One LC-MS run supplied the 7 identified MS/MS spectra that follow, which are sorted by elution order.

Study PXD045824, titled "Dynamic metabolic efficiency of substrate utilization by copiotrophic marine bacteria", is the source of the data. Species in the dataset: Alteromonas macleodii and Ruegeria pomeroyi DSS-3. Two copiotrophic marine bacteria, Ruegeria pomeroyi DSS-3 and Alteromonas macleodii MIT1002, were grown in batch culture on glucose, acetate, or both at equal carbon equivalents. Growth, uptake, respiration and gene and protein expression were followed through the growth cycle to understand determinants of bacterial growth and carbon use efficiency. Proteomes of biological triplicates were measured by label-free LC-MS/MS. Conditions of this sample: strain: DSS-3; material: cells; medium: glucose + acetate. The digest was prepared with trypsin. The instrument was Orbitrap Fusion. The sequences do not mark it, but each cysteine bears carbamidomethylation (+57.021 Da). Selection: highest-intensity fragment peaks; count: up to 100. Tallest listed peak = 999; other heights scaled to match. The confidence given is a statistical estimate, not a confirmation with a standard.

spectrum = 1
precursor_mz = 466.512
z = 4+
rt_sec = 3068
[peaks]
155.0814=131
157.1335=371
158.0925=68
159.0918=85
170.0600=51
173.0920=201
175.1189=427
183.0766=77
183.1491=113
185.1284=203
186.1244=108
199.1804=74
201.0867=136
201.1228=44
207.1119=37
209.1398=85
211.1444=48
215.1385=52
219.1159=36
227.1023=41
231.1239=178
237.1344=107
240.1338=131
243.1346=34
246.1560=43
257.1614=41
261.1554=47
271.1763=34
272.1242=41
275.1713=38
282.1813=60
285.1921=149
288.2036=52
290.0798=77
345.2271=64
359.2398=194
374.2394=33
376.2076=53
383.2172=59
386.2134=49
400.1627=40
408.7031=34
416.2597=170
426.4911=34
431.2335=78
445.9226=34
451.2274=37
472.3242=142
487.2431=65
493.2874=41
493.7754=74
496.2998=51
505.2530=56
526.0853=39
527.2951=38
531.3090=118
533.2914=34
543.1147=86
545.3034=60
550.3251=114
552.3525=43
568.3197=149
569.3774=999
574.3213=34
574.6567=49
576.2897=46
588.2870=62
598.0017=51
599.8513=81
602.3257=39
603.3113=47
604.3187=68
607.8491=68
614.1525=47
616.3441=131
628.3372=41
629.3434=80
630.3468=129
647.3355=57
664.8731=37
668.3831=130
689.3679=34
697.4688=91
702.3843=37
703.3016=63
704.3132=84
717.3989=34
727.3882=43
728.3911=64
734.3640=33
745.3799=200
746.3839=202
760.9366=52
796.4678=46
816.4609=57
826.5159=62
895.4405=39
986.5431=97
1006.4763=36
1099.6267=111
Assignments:
158.0925,y1-NH3
175.1189,y1
257.1614,internal AGK
271.1763,y2-NH3
272.1242,b3
282.1813,internal PIA
285.1921,y5++
288.2036,y2
359.2398,y3
445.9226,y11+++
472.3242,y4
493.7754,y8++
531.3090,y14+++
550.3251,y9++
552.3525,y5-NH3
569.3774,y5
574.3213,y15+++
574.6567,y15+++ M+1
598.0017,y16+++
599.8513,y10++
668.3831,y11++
697.4688,y6
760.9366,y13++
796.4678,y14++
826.5159,y7
986.5431,y8
1099.6267,y9
Suggested sequence: AAEAGKHVLCEKPIALR (99%)
Monoisotopic mass: 1862.0196 Da | Species: Ruegeria pomeroyi | Measured neutral mass: 1862.019 Da

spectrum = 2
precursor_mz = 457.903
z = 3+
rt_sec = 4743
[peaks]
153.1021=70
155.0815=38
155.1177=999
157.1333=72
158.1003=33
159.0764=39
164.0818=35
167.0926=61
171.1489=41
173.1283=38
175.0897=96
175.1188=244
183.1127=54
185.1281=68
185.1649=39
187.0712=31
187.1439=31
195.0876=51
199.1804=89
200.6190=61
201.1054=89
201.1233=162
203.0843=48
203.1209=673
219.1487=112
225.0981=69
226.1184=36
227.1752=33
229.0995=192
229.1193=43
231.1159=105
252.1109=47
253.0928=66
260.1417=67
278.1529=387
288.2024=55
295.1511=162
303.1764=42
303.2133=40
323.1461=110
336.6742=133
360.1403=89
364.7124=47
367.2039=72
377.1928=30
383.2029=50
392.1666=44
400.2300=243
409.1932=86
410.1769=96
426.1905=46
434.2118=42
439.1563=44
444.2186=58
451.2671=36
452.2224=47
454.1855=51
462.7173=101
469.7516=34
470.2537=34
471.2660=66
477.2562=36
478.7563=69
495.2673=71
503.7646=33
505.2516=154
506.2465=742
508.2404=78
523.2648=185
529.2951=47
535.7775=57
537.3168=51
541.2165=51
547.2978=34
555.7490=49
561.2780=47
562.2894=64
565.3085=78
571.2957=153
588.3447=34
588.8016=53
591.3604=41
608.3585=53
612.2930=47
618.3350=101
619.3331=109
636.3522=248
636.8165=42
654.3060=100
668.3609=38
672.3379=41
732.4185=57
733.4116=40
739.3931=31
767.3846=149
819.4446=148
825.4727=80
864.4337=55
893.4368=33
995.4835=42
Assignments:
203.1209,a2
231.1159,b2
252.1109,internal GGH
260.1417,y2-H2O
278.1529,y2
323.1461,internal AGGH
360.1403,internal PMM
377.1928,b8++
392.1666,y3-NH3
409.1932,y3
451.2671,internal HSLI
452.2224,precursor-NH3+++
469.7516,y8-H2O++
470.2537,y8-H2O++ M+1
478.7563,y8++
506.2465,y4
535.7775,y10++
562.2894,y11-H2O++
571.2957,y11++
619.3331,y5
636.8165,y12++
732.4185,y6
819.4446,y7
Suggested sequence: VMAGGHSLIPMMK (99%)
Monoisotopic mass: 1370.6873 Da | Species: Ruegeria pomeroyi | Measured neutral mass: 1370.687 Da

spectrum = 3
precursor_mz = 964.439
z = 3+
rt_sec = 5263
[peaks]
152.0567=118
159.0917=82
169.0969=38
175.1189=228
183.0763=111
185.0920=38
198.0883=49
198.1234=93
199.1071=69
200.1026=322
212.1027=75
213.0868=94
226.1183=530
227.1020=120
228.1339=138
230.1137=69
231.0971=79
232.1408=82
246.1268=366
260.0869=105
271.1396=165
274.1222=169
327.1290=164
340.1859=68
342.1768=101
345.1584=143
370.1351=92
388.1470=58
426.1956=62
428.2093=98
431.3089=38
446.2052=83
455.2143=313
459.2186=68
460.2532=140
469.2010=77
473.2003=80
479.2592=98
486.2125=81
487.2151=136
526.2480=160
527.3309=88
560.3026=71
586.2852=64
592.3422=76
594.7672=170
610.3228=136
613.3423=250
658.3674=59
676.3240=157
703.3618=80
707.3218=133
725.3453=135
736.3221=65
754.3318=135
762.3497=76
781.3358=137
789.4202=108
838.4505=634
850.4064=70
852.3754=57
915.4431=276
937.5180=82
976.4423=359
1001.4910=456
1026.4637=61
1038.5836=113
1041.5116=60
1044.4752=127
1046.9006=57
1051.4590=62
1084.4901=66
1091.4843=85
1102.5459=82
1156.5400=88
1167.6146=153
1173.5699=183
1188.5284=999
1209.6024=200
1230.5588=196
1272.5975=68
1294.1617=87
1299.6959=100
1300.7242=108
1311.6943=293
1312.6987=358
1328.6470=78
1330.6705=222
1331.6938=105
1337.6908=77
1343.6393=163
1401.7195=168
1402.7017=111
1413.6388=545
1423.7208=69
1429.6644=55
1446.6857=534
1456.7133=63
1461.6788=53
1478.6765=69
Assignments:
159.0917,W immonium
175.1189,y1
183.0763,b2-NH3
200.1026,b2
271.1396,b3
327.1290,internal DPN
340.1859,internal PEL
426.1956,internal QAPE
455.2143,internal PELD
460.2532,y4
594.7672,y11++
610.3228,b6
676.3240,y6
707.3218,y13++
725.3453,b7
762.3497,y14-H2O++
976.4423,y9
1026.4637,y19-H2O++
1051.4590,b10
1091.4843,y10
1188.5284,y11
1413.6388,y13
1478.6765,b14
Suggested sequence: AQAPELDPNDPTTQPQPDGGWSEGLDR (90%)
Monoisotopic mass: 2890.3006 Da | Species: Ruegeria pomeroyi | Measured neutral mass: 2890.295 Da

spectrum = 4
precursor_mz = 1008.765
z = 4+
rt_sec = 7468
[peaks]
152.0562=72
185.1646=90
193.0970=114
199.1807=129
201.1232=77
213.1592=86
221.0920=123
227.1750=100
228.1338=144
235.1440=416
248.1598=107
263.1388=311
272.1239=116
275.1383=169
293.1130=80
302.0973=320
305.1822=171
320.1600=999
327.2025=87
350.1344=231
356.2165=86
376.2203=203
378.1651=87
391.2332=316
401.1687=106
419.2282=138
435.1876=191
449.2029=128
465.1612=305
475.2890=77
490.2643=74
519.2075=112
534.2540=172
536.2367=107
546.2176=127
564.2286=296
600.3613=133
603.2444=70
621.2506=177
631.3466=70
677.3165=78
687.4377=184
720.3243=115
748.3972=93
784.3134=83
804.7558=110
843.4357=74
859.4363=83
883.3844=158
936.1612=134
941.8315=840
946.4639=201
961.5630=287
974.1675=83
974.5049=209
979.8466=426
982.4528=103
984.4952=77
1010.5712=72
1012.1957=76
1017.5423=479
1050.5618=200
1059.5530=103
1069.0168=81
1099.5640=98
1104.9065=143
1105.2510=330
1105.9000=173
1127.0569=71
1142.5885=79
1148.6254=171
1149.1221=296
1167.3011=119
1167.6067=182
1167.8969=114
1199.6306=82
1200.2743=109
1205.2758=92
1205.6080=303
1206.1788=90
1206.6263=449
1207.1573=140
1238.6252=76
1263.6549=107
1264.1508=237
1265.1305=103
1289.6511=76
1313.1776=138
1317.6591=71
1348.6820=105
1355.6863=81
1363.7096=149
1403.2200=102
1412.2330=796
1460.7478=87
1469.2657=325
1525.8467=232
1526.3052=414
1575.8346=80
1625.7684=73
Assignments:
228.1338,internal VAG
248.1598,y2
272.1239,internal VDG
302.0973,internal DGE
305.1822,y3
320.1600,b3
327.2025,internal VLN
350.1344,internal GEY
376.2203,y4
378.1651,internal YVD
391.2332,a4
401.1687,internal VDGE
419.2282,b4
435.1876,internal GYVD
449.2029,internal GEYV
465.1612,internal DGEY
475.2890,y5
490.2643,internal YVLN
534.2540,b5
600.3613,y11++
687.4377,y7
720.3243,b7
883.3844,b8
941.8315,y25+++
961.5630,y17++
979.8466,y26+++
982.4528,b9
1010.5712,y18-NH3++
1017.5423,y27+++
1050.5618,y28+++
1104.9065,y29+++
1148.6254,y20++
1149.1221,y20++ M+1
1205.2758,y32+++
1205.6080,y32+++ M+1
1263.6549,y22++
1264.1508,y22++ M+1
1313.1776,y23++
1363.7096,y24++
1403.2200,y25-H2O++
1412.2330,y25++
1460.7478,y26-NH3++
1469.2657,y26++
Suggested sequence: VGYVDGEYVLNPTVDDMQDLRLNPEQRLDLVVAGTK (99%)
Monoisotopic mass: 4031.0310 Da | Species: Ruegeria pomeroyi | Measured neutral mass: 4031.031 Da

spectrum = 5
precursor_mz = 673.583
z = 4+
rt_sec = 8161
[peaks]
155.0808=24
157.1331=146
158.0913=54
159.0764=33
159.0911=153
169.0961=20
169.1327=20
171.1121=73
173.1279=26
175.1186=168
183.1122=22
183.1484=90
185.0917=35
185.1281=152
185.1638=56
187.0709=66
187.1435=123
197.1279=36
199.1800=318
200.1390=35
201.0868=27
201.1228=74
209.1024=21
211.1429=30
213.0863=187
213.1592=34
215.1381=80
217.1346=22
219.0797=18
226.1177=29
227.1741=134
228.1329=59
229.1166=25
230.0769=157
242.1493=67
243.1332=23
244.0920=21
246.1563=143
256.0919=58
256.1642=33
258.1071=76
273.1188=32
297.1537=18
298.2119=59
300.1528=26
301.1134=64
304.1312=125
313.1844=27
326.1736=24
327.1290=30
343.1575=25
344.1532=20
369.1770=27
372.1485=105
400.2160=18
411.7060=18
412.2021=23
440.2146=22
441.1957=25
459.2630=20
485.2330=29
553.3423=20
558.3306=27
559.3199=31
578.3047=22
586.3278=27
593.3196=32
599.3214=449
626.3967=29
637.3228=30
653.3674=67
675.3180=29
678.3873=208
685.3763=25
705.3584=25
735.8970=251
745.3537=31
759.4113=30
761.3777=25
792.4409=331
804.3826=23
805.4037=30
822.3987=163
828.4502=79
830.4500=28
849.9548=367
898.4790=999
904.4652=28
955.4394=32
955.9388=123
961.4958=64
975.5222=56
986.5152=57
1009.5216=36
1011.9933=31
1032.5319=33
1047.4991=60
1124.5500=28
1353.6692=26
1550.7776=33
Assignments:
159.0911,W immonium
230.0769,b3
273.1188,a4
301.1134,b4
304.1312,y3
344.1532,a5
372.1485,b5
411.7060,y7++
441.1957,y4
485.2330,b6
745.3537,y13++
822.3987,y7
955.4394,y17++
1011.9933,y18++
1047.4991,y19++
Suggested sequence: GGDAALLALGEAYHAATTWPQRHPGM (90%)
Monoisotopic mass: 2690.3024 Da | Species: Ruegeria pomeroyi | Measured neutral mass: 2690.303 Da

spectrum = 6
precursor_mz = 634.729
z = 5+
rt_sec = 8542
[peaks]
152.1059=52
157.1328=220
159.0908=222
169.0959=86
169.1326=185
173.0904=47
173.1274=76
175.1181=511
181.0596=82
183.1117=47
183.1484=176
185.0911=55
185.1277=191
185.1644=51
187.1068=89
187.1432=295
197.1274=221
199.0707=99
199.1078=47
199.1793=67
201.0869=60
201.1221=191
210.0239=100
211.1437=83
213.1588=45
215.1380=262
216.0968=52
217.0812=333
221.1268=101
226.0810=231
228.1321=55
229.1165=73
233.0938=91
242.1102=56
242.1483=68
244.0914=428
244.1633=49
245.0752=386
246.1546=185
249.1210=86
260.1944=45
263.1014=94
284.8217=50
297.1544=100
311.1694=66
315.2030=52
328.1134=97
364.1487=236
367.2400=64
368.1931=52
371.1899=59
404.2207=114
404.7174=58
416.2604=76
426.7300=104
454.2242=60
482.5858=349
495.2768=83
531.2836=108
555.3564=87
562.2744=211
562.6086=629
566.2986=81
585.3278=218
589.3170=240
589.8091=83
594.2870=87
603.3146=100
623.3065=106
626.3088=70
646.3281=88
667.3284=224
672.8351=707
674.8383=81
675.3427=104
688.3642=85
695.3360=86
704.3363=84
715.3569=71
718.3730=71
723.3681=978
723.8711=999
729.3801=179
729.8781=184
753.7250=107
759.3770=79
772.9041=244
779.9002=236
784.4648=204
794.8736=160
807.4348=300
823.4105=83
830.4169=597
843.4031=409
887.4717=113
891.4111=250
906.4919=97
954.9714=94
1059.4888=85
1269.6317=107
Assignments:
159.0908,W immonium
175.1181,y1
216.0968,a2
226.0810,b2-H2O
244.0914,b2
284.8217,y6+++
328.1134,internal PDD
364.1487,internal TFD
367.2400,internal PIR
368.1931,internal VPGN
426.7300,y6++
454.2242,b4
482.5858,y12+++
589.3170,y9++
594.2870,internal PGNPLD
646.3281,y10++
674.8383,y11++
675.3427,y11++ M+1
723.3681,y12++
723.8711,y12++ M+1
772.9041,y13++
830.4169,y14++
Suggested sequence: ENLPIRLPDDVTFDVPGNPLDRHPTWR (90%)
Monoisotopic mass: 3168.6105 Da | Species: Ruegeria pomeroyi | Measured neutral mass: 3168.609 Da

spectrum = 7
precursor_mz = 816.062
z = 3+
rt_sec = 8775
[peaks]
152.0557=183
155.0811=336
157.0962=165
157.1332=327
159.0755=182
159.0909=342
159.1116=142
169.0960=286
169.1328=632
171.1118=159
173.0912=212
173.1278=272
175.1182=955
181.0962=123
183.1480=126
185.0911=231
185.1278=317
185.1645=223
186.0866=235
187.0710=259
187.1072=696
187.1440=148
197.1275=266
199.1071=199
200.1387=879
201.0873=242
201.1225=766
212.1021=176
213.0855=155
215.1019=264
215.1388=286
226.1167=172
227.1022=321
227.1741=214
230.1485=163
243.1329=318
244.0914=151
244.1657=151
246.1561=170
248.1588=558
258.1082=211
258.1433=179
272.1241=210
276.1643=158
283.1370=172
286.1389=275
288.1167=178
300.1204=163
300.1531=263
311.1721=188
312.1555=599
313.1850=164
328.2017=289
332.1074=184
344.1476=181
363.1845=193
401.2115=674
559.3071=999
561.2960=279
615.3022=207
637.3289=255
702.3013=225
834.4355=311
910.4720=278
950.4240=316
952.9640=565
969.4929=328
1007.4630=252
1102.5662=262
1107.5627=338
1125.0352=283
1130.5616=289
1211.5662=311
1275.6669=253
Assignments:
173.0912,y3-H2O++
200.1387,b2
230.1485,y2-H2O
248.1588,y2
363.1845,y3
559.3071,y5
834.4355,y8
1107.5627,b10
1211.5662,y11
Suggested sequence: AKTQDFTAIMKDMMGAFPVDTK (90%)
Monoisotopic mass: 2445.1742 Da | Species: Ruegeria pomeroyi | Measured neutral mass: 2445.164 Da